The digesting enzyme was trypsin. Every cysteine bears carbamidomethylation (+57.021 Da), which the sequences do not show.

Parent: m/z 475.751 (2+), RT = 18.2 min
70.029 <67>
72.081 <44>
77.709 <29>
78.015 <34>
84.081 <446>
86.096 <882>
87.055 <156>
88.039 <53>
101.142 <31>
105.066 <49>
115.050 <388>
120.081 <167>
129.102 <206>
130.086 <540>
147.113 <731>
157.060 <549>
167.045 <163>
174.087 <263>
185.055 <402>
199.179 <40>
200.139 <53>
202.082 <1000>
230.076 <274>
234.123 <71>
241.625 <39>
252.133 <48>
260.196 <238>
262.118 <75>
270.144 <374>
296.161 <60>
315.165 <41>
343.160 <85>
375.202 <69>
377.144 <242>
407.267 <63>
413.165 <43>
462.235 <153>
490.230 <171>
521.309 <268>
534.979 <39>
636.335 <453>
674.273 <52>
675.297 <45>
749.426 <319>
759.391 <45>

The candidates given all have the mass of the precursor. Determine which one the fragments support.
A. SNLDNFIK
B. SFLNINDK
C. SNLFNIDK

A, which is SNLDNFIK.

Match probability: 0.99
Peaks accounted for: b2 = 202.082, L/I immonium = 86.096, y1 = 147.113, y1-NH3 = 130.086, y5 = 636.335, K-NH3 immonium = 84.081, b2-NH3 = 185.055, y6 = 749.426, internal DN = 230.076, y4 = 521.309, a2 = 174.087, internal DNF = 377.144, y2 = 260.196, y1-H2O = 129.102, internal LDNF = 490.230, F immonium = 120.081, N immonium = 87.055, internal NLD = 343.160, internal NF = 262.118, internal NF-CO = 234.123, internal NFI = 375.202, y3 = 407.267, D immonium = 88.039, b6-NH3 = 674.273, b4-NH3 = 413.165, b3 = 315.165